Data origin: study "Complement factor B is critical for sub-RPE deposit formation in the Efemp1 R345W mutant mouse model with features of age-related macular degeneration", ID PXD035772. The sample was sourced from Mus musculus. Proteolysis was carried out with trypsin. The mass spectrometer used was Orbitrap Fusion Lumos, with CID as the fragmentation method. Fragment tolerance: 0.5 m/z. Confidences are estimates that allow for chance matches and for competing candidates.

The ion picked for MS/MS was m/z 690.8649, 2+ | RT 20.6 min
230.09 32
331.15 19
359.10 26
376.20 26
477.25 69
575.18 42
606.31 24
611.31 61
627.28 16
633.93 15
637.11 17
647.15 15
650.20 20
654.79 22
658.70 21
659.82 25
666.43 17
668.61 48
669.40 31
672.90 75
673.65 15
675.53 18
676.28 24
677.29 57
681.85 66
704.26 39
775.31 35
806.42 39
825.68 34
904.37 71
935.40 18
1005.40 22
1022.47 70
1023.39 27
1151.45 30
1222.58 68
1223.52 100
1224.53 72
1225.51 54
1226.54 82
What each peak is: 376.20 = y1 | 477.25 = y2 | 606.31 = y3 | 677.29 = y4 | 806.42 = y5 | 935.40 = y6 | 1022.47 = y7 | 359.10 = b1 | 575.18 = b3 | 704.26 = b4 | 775.31 = b5 | 904.37 = b6 | 1005.40 = b7 | 331.15 = a1 | 676.28 = a4 | 681.85 = p-H2O(2+) | 1023.39 = y7 iso1
Interpretation: [+229.1629]-ESEEAETK[+229.1629]
Est. probability: 0.99
Molecular formula: C52[13C]8H99N11[15N]2O23
Precursor mass error: -2.4 ppm
Protein match: Glutamate-rich protein 5 (Erich5, Q8K0S2)
Protein positions: 335-342
Species: Mus musculus
Order not fixed by the main ion series: none